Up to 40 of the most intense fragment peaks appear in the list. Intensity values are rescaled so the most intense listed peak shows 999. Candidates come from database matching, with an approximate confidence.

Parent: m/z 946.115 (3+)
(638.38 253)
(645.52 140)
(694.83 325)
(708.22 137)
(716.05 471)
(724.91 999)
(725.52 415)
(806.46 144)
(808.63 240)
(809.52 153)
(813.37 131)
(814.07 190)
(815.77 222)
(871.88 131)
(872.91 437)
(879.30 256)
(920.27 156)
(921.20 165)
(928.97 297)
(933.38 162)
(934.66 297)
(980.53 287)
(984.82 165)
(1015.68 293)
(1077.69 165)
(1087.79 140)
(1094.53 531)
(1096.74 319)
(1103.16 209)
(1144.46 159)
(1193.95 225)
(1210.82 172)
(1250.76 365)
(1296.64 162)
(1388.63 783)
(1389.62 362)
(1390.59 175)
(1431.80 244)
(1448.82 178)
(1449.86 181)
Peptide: LMDM[+15.9949]AHQEGMDLPTGVNTAYLNSIAK
Assignment confidence: about even
Also possible: LMDMAHQEGM[+15.9949]DLPTGVNTAYLNSIAK [less likely]; LM[+15.9949]DMAHQEGMDLPTGVNTAYLNSIAK [less likely]
The fragments leave the site open.
Precursor neutral mass: 2835.323 Da
Fragment ions for the first candidate: 638.38 is b11 2+, 645.52 is y6, 694.83 is b12 2+, 724.91 is y14 2+, 808.63 is y7, 809.52 is y7 isotope, 813.37 is b15-H2O 2+, 871.88 is b16 2+, 879.30 is y8, 928.97 is b17 2+, 933.38 is y18 2+, 980.53 is y9, 1077.69 is y10-NH3, 1094.53 is y10, 1096.74 is b20 2+, 1250.76 is y12, 1296.64 is y24 2+, 1388.63 is b12, 1389.62 is b12 isotope, 1431.80 is y14-NH3, 1448.82 is y14, 1449.86 is y14 isotope

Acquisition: The study covers Bathymodiolus thermophilus and Bathymodiolus azoricus. The sample: material: gill tissue. Digestion enzyme: trypsin. Fragment m/z values are accurate only to about 0.5.